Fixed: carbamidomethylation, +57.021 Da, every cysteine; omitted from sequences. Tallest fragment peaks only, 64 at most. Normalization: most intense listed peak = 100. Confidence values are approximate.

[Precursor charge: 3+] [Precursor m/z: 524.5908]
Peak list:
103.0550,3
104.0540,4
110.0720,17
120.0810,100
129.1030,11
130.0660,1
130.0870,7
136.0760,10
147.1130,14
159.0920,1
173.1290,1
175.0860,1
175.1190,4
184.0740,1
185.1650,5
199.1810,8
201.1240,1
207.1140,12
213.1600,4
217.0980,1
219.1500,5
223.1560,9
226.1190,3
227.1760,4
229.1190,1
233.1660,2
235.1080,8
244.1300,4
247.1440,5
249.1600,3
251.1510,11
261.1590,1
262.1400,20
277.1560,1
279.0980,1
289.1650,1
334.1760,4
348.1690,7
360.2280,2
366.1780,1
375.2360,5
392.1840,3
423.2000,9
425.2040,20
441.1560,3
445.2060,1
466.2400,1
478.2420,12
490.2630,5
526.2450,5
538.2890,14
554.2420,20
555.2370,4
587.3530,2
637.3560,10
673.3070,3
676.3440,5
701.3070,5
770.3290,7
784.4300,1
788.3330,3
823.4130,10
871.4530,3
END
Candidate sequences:
1. HLDGMFSFVLYDK	very strong, 99%
Mods: none
Chemical formula: C74H106N16O20S
Monoisotopic mass: 1570.7490 Da
Mass error: +1.0 ppm
Matched intensity: 81%
Cleavages seen: 11 of 12
Protein match: asparagine synthase (glutamine-hydrolyzing) (NCU04303, Q1K728)
Taxon: Neurospora crassa
Fragment ions: 104.0540 [imm M]; 110.0720 [imm H]; 120.0810 [imm F]; 129.1030 [y1-H2O]; 130.0870 [y1-NH3]; 136.0760 [imm Y]; 147.1130 [y1]; 185.1650 [int. VL-CO]; 201.1240 [int. LD-CO]; 207.1140 [int. FS-CO]; 213.1600 [int. VL]; 217.0980 [int. FS-H2O]; 219.1500 [int. FV-CO]; 223.1560 [a2]; 229.1190 [int. LD]; 235.1080 [int. FS]; 244.1300 [y2-H2O]; 247.1440 [int. FV]; 249.1600 [int. LY-CO]; 251.1510 [b2]; 262.1400 [y2]; 277.1560 [int. LY]; 279.0980 [int. YD]; 334.1760 [int. SFV]; 348.1690 [b3-H2O]; 360.2280 [int. FVL]; 366.1780 [b3]; 392.1840 [int. LYD]; 423.2000 [b4]; 425.2040 [y3]; 526.2450 [a5]; 538.2890 [y4]; 554.2420 [b5]; 637.3560 [y5]; 701.3070 [b6]; 770.3290 [b7-H2O]; 784.4300 [y6]; 871.4530 [y7]

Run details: Sample from Neurospora crassa. Conditions of this sample: strain: FGSC 2489; genotype: wild type; medium: Vogel's salts, pre-grown on 2% sucrose; treatment: cellobiose; dose: 0.5%; time: 2 minute. The proteins had been digested by trypsin. Instrument used: Q Exactive.